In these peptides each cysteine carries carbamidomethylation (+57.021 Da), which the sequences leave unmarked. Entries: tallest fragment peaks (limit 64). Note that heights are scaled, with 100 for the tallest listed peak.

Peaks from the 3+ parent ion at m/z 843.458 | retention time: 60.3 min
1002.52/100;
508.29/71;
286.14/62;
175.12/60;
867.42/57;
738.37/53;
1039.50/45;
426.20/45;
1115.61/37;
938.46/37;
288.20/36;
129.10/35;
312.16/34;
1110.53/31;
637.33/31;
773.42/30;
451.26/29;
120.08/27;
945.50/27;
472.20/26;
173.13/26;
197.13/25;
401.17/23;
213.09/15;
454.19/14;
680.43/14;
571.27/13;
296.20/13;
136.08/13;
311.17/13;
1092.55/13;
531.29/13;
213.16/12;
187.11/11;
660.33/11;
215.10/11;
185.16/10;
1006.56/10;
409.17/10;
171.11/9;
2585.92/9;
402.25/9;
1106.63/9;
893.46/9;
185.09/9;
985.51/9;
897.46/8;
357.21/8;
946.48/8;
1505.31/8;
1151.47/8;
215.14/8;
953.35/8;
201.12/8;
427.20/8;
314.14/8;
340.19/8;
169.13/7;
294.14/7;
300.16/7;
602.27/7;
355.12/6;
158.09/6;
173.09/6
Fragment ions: 1002.52 -> b19-NH3^2 | 508.29 -> y4 | 175.12 -> y1 | 867.42 -> y7 | 738.37 -> y6 | 1039.50 -> y9 | 426.20 -> b4 | 938.46 -> y8 | 288.20 -> y2 | 312.16 -> b3 | 1110.53 -> y10 | 637.33 -> y5 | 451.26 -> y3 | 173.13 -> int. TV-CO | 197.13 -> int. PV | 213.09 -> b2 | 680.43 -> int. PEKLLV | 136.08 -> immonium Y | 311.17 -> int. PVN | 213.16 -> int. LV | 185.16 -> int. LV-CO | 1006.56 -> b9 | 409.17 -> b4-NH3 | 171.11 -> int. VA | 185.09 -> a2 | 215.14 -> int. IT | 201.12 -> int. TV | 169.13 -> int. PV-CO | 294.14 -> b3-H2O | 158.09 -> y1-NH3 | 173.09 -> int. AT
Sequences that fit: {"DPVNPEKLLVITVATAETEGYLR": 0.99}
PTMs: none; Formula: C113H186N28O37; Calculated monoisotopic mass: 2527.3534 Da; Share of listed intensity explained: 62%; Bonds covered: 14 of 22; From protein: Multifunctional procollagen lysine hydroxylase and glycosyltransferase LH3 (PLOD3, O60568); Observed mass: 2527.352 Da

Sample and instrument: Sampled organism(s): Homo sapiens. Digestion of the proteins employed trypsin. Fragmentation method: HCD.